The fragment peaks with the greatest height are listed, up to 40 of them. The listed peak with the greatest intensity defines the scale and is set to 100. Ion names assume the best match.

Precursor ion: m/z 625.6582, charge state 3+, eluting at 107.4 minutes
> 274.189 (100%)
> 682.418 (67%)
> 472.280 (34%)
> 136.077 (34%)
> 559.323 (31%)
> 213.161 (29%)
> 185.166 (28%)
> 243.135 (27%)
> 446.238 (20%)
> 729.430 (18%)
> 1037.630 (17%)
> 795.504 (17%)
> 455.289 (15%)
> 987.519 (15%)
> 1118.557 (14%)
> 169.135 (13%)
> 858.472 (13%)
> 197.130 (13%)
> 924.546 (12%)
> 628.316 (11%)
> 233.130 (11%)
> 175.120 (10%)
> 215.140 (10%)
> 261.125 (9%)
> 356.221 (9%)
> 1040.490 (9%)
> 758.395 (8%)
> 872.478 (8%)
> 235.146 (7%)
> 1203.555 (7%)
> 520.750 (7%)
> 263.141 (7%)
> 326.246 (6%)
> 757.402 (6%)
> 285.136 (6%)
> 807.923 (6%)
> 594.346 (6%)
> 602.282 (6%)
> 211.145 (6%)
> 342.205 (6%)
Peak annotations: 274.189 y_2; 136.077 Imm-Y; 559.323 y_5; 446.238 y_4; 729.430 y_7; 987.519 y_9; 1118.557 y_10; 169.135 PV-CO internal; 858.472 y_8; 197.130 PV internal; 628.316 y_11²⁺; 233.130 a_2; 175.120 y_1; 261.125 b_2; 758.395 y_13²⁺; 1203.555 b_10; 757.402 b_6; 285.136 FH internal; 807.923 y_14²⁺; 594.346 PVLFH internal; 602.282 b_10²⁺
Sequence: YPVLFHMEEGIIGDVR
Probability correct: 0.99
Modified residues: none; Elemental formula: C86H131N21O24S; Theoretical neutral mass: 1873.9397 Da; Explained intensity: 53%; Bond coverage: 12 of 15; Protein match: Vitellogenin domain-containing protein (IscW_ISCW004526, B7PH02)
Probably co-isolated: LVIEIPLPVEK/2 at m/z 625.40, with 213.161 b_2; 326.246 b_3; 455.289 b_4; 472.280 y_4; 682.418 y_6; 795.504 y_7; 924.546 y_8; 1037.630 y_9

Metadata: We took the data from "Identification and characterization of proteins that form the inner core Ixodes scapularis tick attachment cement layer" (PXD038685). Species listed for the study: Ixodes scapularis and Oryctolagus cuniculus. The study identifies proteins forming the inner core layer of Ixodes scapularis attachment cement, aiming to find targets whose disruption would prevent tick feeding. Cement was isolated by laser-capture microdissection from cryosections of rabbit skin biopsies at sites where adult female ticks had been attached for 6 h or 24 h, and proteins were identified by LC-MS/MS, with unfed tick mouthparts used for comparison. The sample: extract: urea protein extract, trypsin digest. Digestion enzyme: trypsin. For these measurements the instrument was Q Exactive HF.